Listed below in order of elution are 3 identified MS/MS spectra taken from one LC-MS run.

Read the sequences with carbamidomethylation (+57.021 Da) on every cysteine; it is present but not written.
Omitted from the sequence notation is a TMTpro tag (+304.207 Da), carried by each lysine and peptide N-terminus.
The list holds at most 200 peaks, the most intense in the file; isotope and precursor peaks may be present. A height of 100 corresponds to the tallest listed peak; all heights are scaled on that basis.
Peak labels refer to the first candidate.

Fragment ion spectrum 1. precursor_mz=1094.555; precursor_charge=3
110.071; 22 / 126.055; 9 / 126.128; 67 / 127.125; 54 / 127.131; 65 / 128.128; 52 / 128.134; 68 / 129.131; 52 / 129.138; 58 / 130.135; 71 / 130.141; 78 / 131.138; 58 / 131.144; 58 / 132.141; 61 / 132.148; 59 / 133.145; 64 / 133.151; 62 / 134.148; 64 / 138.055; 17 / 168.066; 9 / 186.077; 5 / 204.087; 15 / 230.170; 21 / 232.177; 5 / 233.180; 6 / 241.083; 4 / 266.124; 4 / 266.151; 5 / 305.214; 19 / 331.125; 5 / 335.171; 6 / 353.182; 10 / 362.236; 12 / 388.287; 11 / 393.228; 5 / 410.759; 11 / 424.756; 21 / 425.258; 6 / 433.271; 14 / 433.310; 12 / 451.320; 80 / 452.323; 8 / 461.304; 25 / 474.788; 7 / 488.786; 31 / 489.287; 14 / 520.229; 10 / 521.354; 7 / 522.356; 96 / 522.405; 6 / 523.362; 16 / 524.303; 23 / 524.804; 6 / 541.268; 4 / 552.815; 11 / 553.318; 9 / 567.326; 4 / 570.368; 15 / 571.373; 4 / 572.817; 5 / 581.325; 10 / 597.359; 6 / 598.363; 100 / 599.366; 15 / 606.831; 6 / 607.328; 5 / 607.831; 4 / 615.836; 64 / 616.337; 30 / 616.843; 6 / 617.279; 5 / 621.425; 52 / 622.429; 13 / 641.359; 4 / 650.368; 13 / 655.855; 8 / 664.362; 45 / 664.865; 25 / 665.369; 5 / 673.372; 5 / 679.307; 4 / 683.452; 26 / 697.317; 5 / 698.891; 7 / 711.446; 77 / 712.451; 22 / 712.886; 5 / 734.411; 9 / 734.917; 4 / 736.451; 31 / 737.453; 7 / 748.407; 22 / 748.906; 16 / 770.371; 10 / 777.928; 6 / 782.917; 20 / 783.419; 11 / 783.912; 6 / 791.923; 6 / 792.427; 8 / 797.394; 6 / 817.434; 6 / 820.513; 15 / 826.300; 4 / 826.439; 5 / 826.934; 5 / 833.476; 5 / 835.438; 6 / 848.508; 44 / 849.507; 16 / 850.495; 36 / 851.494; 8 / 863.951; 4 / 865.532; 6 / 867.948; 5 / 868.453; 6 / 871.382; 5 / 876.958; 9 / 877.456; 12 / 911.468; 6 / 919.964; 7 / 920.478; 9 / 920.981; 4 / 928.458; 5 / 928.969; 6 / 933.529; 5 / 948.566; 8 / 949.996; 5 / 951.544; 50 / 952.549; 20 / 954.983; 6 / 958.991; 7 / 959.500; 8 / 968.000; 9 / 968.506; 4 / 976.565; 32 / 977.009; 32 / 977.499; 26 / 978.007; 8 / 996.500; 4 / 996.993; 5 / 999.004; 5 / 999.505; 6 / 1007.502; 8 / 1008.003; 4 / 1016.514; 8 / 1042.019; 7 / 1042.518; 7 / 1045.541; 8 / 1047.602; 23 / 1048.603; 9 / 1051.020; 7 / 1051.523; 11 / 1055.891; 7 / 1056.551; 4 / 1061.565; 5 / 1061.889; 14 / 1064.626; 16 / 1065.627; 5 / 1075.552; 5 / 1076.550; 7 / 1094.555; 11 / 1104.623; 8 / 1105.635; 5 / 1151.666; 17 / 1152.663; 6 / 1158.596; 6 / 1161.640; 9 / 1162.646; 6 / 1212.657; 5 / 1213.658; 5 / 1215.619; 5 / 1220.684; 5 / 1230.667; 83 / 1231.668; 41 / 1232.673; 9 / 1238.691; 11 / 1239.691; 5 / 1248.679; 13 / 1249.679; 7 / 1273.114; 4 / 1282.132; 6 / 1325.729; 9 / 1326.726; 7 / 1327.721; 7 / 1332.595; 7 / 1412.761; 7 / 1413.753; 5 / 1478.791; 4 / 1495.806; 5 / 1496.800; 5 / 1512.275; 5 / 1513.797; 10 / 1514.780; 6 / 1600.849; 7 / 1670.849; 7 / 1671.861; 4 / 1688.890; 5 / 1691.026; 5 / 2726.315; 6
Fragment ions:
* 110.071 = imm(H)
* 126.128 = reporter
* 127.125 = reporter
* 127.131 = reporter
* 128.128 = reporter
* 128.134 = reporter
* 129.131 = reporter
* 129.138 = reporter
* 130.135 = reporter
* 130.141 = reporter
* 131.138 = reporter
* 131.144 = reporter
* 132.141 = reporter
* 132.148 = reporter
* 133.145 = reporter
* 133.151 = reporter
* 134.148 = reporter
* 266.124 = int HQ
* 266.151 = int PPA
* 305.214 = whole tag
* 331.125 = int TND
* 353.182 = int PPAS
* 362.236 = b1
* 424.756 = b5++
* 425.258 = b5++ 13C
* 433.310 = a2
* 451.320 = y1
* 452.323 = y1 13C
* 461.304 = b2
* 488.786 = b6++
* 489.287 = b6++ 13C
* 522.356 = y2
* 523.362 = y2 13C
* 524.303 = b7++
* 524.804 = b7++ 13C
* 552.815 = b8++
* 553.318 = b8++ 13C
* 567.326 = y8-H2O++
* 570.368 = a3
* 571.373 = a3 13C
* 572.817 = b9-NH3++
* 581.325 = b9++
* 598.363 = b3
* 599.366 = b3 13C
* 615.836 = b10-H3PO4++
* 616.337 = b10-H3PO4++ 13C
* 616.843 = b10-H3PO4++ 13C2
* 621.425 = y3
* 622.429 = y3 13C
* 664.362 = b11-H3PO4++
* 664.865 = b11-H3PO4++ 13C
* 665.369 = b11-H3PO4++ 13C2
* 683.452 = a4
* 711.446 = b4
* 712.451 = b4 13C
* 712.886 = b12-H3PO4++
* 736.451 = y4
* 737.453 = y4 13C
* 748.407 = b13-H3PO4++
* 748.906 = b13-H3PO4++ 13C
* 791.923 = b14-H3PO4++
* 792.427 = b14-H3PO4++ 13C
* 797.394 = b13++
* 820.513 = a5
* 833.476 = y5-NH3
* 835.438 = b15-H3PO4++
* 848.508 = b5
* 849.507 = b5 13C
* 850.495 = y5
* 851.494 = y5 13C
* 919.964 = y16-NH3++
* 933.529 = y6-H2O
* 948.566 = a6
* 951.544 = y6
* 952.549 = y6 13C
* 968.000 = y17-H2O++
* 968.506 = y17-H2O++ 13C
* 976.565 = b6
* 977.009 = y17++
* 1016.514 = b19-H3PO4++
* 1047.602 = b7
* 1048.603 = b7 13C
* 1061.565 = p-H3PO4+++
* 1064.626 = y7
* 1065.627 = y7 13C
* 1104.623 = b8
* 1105.635 = b8 13C
* 1151.666 = y8
* 1152.663 = y8 13C
* 1161.640 = b9
* 1162.646 = b9 13C
* 1220.684 = y9-H2O
* 1230.667 = b10-H3PO4
* 1231.668 = b10-H3PO4 13C
* 1232.673 = b10-H3PO4 13C2
* 1238.691 = y9
* 1239.691 = y9 13C
* 1273.114 = b23++
* 1325.729 = y10
* 1326.726 = y10 13C
* 1327.721 = y10 13C2
* 1412.761 = y11
* 1413.753 = y11 13C
* 1495.806 = b13-H3PO4
* 1496.800 = b13-H3PO4 13C
* 1513.797 = y12
* 1600.849 = y13
* 1670.849 = y14-NH3
* 1671.861 = y14-NH3 13C
Rank 1: GVHIHQAGGS(ph)PPASSTSSSSLTNDVAK at M+1
Probability correct: 0.99

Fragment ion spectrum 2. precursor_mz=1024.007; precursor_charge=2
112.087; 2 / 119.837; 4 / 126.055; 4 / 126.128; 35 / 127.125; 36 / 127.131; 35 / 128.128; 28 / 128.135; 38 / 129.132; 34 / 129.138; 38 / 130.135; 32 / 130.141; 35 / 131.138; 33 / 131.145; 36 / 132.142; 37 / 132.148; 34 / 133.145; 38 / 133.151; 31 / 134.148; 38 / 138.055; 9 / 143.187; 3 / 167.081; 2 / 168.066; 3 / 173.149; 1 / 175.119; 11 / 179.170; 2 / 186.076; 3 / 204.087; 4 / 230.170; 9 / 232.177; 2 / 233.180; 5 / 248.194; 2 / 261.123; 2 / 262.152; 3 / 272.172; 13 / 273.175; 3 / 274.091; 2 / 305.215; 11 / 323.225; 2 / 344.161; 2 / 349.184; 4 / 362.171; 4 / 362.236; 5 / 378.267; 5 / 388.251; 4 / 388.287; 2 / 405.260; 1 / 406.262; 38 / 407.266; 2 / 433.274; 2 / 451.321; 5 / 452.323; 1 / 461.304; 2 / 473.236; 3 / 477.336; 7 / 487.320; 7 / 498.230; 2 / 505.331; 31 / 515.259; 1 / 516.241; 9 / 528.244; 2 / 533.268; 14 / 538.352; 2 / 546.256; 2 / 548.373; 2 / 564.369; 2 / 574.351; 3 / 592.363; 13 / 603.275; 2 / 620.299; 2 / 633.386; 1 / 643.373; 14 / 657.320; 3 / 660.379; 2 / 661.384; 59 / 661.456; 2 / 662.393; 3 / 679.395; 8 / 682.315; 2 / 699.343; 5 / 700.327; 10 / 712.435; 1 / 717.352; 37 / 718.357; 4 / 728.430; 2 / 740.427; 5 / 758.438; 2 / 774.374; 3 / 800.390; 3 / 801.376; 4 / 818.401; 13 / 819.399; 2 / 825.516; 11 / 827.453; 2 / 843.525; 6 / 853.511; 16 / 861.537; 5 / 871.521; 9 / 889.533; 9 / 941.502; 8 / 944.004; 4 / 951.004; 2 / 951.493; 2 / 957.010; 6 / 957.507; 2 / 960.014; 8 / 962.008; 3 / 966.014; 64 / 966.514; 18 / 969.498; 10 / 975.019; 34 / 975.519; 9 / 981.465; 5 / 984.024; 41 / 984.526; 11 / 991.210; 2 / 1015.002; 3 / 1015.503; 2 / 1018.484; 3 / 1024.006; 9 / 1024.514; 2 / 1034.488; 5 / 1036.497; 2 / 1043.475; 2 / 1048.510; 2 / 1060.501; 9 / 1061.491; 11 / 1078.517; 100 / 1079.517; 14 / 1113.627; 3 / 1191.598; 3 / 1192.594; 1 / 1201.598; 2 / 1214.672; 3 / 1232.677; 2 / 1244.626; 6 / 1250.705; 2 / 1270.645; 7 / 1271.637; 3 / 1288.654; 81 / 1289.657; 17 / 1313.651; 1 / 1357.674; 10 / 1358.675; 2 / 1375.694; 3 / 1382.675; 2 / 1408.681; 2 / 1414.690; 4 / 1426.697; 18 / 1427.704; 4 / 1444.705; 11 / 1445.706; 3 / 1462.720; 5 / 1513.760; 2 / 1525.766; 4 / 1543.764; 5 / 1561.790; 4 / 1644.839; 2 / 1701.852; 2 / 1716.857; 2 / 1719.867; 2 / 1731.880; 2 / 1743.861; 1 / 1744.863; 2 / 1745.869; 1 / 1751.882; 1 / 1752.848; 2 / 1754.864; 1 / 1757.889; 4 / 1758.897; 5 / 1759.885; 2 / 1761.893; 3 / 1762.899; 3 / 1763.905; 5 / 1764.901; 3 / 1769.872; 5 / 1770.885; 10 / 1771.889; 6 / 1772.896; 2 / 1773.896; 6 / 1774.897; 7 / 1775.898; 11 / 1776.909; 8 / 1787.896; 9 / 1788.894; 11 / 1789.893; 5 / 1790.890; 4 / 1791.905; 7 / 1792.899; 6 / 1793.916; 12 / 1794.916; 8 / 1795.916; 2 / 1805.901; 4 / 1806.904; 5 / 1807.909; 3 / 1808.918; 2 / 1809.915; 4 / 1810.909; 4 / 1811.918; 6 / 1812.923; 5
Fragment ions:
* 112.087 = imm(R-NH3)
* 126.128 = reporter
* 127.125 = reporter
* 127.131 = reporter
* 128.128 = reporter
* 128.135 = reporter
* 129.132 = reporter
* 129.138 = reporter
* 130.135 = reporter
* 130.141 = reporter
* 131.138 = reporter
* 131.145 = reporter
* 132.142 = reporter
* 132.148 = reporter
* 133.145 = reporter
* 133.151 = reporter
* 134.148 = reporter
* 175.119 = y1
* 261.123 = int PY
* 262.152 = y2
* 305.215 = whole tag
* 344.161 = int PYT-H2O
* 349.184 = y3
* 362.171 = int PYT
* 378.267 = a1
* 406.262 = b1
* 407.266 = b1 13C
* 477.336 = a2
* 487.320 = b2-H2O
* 505.331 = b2
* 515.259 = y5-H2O
* 516.241 = y5-NH3
* 533.268 = y5
* 546.256 = int PYTPS
* 564.369 = a3
* 574.351 = b3-H2O
* 592.363 = b3
* 603.275 = y6-NH3
* 620.299 = y6
* 661.384 = b4-H3PO4
* 662.393 = b4-H3PO4 13C
* 699.343 = y7-H2O
* 700.327 = y7-NH3
* 717.352 = y7
* 718.357 = y7 13C
* 758.438 = b5-H3PO4
* 800.390 = y8-H2O
* 801.376 = y8-NH3
* 818.401 = y8
* 819.399 = y8 13C
* 871.521 = b6-H3PO4
* 941.502 = a6
* 951.493 = b6-H2O
* 969.498 = b6
* 975.019 = p-H3PO4++
* 975.519 = p-H3PO4++ 13C
* 981.465 = y9
* 1015.002 = p-H2O++
* 1015.503 = p-H2O++ 13C
* 1024.006 = p++
* 1024.514 = p++ 13C
* 1060.501 = y10-H2O
* 1061.491 = y10-NH3
* 1078.517 = y10
* 1079.517 = y10 13C
* 1191.598 = y11
* 1192.594 = y11 13C
* 1232.677 = b9-H3PO4
* 1270.645 = y12-H2O
* 1271.637 = y12-H2O 13C
* 1288.654 = y12
* 1289.657 = y12 13C
* 1357.674 = y13-H3PO4
* 1358.675 = y13-H3PO4 13C
* 1444.705 = y14-H3PO4
* 1445.706 = y14-H3PO4 13C
* 1543.764 = y15-H3PO4
Rank 1: TVSS(ph)PIPYTPSPSSSR
Probability correct: 0.99

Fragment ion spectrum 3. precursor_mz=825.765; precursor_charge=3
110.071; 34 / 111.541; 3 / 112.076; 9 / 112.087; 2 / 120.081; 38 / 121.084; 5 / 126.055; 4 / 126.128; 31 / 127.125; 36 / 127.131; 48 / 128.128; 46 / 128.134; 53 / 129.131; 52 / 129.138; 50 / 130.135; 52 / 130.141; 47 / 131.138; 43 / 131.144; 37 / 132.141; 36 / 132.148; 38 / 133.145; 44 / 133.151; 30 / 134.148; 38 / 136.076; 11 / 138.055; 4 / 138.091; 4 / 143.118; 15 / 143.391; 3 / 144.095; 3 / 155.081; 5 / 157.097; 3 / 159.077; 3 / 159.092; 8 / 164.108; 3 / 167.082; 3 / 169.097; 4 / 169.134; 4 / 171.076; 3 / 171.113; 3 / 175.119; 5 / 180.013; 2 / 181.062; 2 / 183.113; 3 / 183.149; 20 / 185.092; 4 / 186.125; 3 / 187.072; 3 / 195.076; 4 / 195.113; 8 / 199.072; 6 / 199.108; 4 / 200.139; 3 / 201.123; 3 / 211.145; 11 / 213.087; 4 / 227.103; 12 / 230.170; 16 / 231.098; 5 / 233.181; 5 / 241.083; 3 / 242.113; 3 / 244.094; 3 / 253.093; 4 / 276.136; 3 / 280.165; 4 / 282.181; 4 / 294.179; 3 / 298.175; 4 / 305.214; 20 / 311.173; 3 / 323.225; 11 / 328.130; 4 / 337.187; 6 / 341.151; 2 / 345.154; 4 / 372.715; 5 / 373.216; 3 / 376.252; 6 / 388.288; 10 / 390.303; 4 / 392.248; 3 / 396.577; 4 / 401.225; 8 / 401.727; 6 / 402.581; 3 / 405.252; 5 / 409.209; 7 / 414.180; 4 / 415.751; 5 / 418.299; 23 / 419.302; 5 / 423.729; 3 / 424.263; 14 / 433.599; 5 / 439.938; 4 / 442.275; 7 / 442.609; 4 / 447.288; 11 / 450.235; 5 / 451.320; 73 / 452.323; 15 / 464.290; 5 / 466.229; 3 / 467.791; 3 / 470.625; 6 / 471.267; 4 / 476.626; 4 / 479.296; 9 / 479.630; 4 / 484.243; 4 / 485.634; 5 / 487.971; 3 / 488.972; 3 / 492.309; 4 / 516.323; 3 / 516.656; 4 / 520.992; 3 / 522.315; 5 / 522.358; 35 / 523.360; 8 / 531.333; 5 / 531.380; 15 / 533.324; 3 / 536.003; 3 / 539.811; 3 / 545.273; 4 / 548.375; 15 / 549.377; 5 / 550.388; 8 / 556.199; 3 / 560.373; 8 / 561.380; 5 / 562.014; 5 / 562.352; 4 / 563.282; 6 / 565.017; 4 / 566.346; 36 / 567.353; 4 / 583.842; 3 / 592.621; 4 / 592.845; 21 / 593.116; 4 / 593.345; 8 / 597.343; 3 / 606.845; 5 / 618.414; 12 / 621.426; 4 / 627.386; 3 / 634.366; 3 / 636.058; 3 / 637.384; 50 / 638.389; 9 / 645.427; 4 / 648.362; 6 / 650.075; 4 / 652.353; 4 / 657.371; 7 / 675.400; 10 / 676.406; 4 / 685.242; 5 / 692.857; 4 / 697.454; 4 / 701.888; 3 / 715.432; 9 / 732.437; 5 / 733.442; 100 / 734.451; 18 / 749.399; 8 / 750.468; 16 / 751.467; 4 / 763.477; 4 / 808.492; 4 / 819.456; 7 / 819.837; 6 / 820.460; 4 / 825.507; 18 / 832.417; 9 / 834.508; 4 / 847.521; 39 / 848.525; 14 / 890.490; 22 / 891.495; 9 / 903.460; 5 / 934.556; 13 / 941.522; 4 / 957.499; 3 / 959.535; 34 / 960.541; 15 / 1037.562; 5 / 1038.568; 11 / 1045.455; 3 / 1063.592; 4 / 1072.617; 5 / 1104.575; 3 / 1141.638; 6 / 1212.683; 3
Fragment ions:
* 126.128 = reporter
* 127.125 = reporter
* 127.131 = reporter
* 128.128 = reporter
* 128.134 = reporter
* 129.131 = reporter
* 129.138 = reporter
* 130.135 = reporter
* 130.141 = reporter
* 131.138 = reporter
* 131.144 = reporter
* 132.141 = reporter
* 132.148 = reporter
* 133.145 = reporter
* 133.151 = reporter
* 134.148 = reporter
* 157.097 = int SP-CO
* 159.077 = int AD-CO
* 167.082 = int SP-H2O
* 183.113 = int LS-H2O
* 183.149 = int PL-CO
* 185.092 = int SP
* 187.072 = int AD
* 199.108 = int PE-CO
* 201.123 = int LS
* 211.145 = int PL
* 213.087 = int DP
* 227.103 = int PE
* 231.098 = int TE
* 280.165 = int SPL-H2O
* 282.181 = int PLA
* 298.175 = int SPL
* 305.214 = whole tag
* 390.303 = a1
* 415.751 = y5-NH3++
* 418.299 = b1
* 419.302 = b1 13C
* 424.263 = y5++
* 451.320 = y1
* 452.323 = y1 13C
* 531.380 = b2
* 566.346 = y2
* 567.353 = y2 13C
* 618.414 = b3
* 637.384 = y3
* 638.389 = y3 13C
* 715.432 = b4-H2O
* 733.442 = b4
* 734.451 = b4 13C
* 750.468 = y4
* 751.467 = y4 13C
* 847.521 = y5
* 848.525 = y5 13C
* 934.556 = y6
* 941.522 = b6-H2O
* 959.535 = b6
* 960.541 = b6 13C
* 1063.592 = y7
* 1072.617 = b7
* 1141.638 = b8-H3PO4
* 1212.683 = b9-H3PO4
Rank 1: LLSDPELS(ph)ATESPLADK at M+1
Probability correct: 0.85

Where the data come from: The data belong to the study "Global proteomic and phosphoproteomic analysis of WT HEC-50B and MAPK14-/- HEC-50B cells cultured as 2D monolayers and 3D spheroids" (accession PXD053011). The sample was obtained from Homo sapiens. The sample: strain: HEC-50B; material: cells; time: 12 days culture; extract: phosphopeptides (Fe-NTA enrichment); mixed conditions: wild type and MAPK14 knockout, 2D monolayer and 3D spheroid; fraction: 4. Proteins were cut into peptides with trypsin. Instrument: Orbitrap Exploris 480; fragmentation: HCD.